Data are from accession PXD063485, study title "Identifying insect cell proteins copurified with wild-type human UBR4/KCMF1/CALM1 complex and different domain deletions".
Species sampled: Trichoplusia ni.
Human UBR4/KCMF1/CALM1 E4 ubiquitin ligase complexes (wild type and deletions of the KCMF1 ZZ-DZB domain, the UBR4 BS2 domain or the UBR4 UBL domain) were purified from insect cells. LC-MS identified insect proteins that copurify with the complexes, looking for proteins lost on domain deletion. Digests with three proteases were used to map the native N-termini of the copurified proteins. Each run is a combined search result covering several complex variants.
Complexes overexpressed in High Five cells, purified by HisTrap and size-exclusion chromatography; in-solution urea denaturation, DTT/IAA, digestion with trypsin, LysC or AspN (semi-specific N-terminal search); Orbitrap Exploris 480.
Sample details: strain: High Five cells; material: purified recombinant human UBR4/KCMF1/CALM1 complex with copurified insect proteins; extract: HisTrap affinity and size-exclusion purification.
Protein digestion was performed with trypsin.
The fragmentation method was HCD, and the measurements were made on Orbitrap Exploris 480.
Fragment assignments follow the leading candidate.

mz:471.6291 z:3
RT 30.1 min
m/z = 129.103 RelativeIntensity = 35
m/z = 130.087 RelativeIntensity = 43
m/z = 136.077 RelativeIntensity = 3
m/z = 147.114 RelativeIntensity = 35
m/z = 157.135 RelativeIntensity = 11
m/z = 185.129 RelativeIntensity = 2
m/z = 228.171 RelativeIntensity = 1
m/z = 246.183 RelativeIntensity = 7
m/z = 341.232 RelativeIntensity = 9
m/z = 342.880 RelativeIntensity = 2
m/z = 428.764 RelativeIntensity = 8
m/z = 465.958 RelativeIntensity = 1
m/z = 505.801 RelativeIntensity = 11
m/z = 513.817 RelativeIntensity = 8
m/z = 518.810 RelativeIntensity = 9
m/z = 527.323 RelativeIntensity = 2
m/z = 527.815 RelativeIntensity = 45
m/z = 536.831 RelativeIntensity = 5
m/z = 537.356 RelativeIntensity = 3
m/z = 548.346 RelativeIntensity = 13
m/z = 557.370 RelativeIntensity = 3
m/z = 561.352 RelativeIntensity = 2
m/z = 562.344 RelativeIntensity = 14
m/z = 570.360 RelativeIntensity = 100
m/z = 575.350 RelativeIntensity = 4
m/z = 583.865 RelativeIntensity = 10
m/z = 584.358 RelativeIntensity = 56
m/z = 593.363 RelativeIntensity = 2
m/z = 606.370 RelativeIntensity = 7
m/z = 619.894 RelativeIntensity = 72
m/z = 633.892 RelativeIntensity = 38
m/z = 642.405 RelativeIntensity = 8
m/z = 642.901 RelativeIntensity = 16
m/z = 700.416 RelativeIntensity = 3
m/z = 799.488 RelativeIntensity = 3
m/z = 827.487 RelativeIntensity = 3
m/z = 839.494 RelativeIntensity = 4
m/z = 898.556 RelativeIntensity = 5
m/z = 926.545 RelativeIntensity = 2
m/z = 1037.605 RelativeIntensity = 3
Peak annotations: 147.114 = y_1; 246.183 = y_2; 557.370 = y_5; 536.831 = y_9++; 185.129 = b_2; 341.232 = b_3; 537.356 = b_5; 700.416 = b_6; 428.764 = b_7++; 527.815 = b_9++; 584.358 = b_10++; 633.892 = b_11++; 129.103 = y_1-H2O; 130.087 = y_1-NH3; 228.171 = y_2-H2O; 606.370 = y_10-NH3++; 839.494 = b_7-NH3; 1037.605 = b_9-NH3; 518.810 = b_9-H2O++; 575.350 = b_10-H2O++; 157.135 = a_2; 465.958 = precursor-NH3+++; 136.077 = imm. Y
ID: AIRPVYRPTIVK (firm)
Mods: none | Molecular formula: C66H113N19O15 | Theoretical neutral mass: 1411.8664 Da | Explained intensity: 55% | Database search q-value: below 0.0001 | Protein: 60S ribosomal protein L32 (LOC113505587, A0A7E5WVI9) | Protein positions: 2-13 | Stretches of unproven order: A1-I2, P4-V5, P8-T9